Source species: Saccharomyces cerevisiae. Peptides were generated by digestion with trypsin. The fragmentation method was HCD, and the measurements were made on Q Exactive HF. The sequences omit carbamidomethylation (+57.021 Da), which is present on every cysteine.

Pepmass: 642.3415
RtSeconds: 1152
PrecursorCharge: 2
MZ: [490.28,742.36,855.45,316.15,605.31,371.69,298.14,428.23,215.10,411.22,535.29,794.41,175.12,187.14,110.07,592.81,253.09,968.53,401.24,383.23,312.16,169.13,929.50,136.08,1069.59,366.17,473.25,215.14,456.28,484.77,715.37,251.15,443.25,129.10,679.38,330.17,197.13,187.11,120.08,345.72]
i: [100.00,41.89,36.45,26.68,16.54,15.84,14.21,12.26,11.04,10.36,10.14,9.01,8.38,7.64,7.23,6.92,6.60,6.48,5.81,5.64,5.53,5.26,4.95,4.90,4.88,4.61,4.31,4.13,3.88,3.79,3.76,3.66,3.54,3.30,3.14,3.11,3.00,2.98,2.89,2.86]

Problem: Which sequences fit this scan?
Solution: VDTILHDPAFR [confident, 99%]

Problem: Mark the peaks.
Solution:
| m/z | ion |
|---|---|
| 490.28 | y4+ |
| 742.36 | y6+ |
| 855.45 | y7+ |
| 316.15 | b3+ |
| 605.31 | y5+ |
| 371.69 | y6++ |
| 298.14 | b3-H2O+ |
| 428.23 | y7++ |
| 215.10 | b2+ |
| 411.22 | b4-H2O+ |
| 535.29 | y9++ |
| 794.41 | b7+ |
| 175.12 | y1+ |
| 187.14 | int. TI-CO |
| 110.07 | imm. H |
| 592.81 | y10++ |
| 253.09 | int. HD |
| 968.53 | y8+ |
| 312.16 | int. DTI-H2O |
| 1069.59 | y9+ |
| 366.17 | int. LHD |
| 473.25 | y4-NH3+ |
| 215.14 | int. TI |
| 484.77 | y8++ |
| 251.15 | int. LH |
| 443.25 | int. DTIL |
| 679.38 | b6+ |
| 330.17 | int. DTI |
| 197.13 | int. TI-H2O |
| 187.11 | a2+ |
| 120.08 | imm. F |